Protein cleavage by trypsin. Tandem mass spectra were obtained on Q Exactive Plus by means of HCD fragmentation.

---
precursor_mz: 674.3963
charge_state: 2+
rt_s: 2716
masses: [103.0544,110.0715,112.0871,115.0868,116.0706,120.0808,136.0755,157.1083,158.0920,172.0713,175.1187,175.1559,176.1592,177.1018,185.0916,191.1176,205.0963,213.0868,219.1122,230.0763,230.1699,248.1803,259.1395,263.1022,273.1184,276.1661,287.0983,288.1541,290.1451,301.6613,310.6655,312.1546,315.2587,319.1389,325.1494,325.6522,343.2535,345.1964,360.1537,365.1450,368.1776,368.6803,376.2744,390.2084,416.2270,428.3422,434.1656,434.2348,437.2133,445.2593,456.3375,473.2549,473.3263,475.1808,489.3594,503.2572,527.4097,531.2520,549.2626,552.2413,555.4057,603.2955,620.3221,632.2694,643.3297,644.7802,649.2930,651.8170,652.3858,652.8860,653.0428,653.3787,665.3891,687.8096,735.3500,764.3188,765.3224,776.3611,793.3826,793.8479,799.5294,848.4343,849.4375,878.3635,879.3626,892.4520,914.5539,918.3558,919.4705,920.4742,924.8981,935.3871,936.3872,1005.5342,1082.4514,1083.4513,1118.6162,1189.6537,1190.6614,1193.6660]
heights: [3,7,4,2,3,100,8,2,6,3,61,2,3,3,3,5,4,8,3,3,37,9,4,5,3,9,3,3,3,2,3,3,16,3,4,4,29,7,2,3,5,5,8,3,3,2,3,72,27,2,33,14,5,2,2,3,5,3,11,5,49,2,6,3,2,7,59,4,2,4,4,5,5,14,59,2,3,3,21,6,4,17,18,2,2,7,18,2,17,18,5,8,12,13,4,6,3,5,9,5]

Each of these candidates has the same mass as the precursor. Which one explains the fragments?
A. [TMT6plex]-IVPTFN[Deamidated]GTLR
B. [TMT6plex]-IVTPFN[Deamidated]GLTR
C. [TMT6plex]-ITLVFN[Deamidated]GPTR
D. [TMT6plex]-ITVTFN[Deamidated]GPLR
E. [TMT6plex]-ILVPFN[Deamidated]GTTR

E fits best.

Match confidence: 99%
Fragment annotation: 112.0871 (Imm-R-NH3); 120.0808 (Imm-F); 157.1083 (y1-H2O); 158.0920 (y1-NH3); 175.1187 (y1); 230.1699 (tag ion); 259.1395 (y2-NH3); 263.1022 (int. FN[Deamidated]); 276.1661 (y2); 315.2587 (a1); 343.2535 (b1); 360.1537 (int. PFN[Deamidated]); 416.2270 (y4-H2O); 428.3422 (a2); 434.2348 (y4); 456.3375 (b2); 527.4097 (a3); 531.2520 (y5-H2O); 549.2626 (y5); 555.4057 (b3); 665.3891 (precursor-H2O++); 776.3611 (y7-NH3); 793.3826 (y7); 799.5294 (b5); 892.4520 (y8); 914.5539 (b6); 1005.5342 (y9)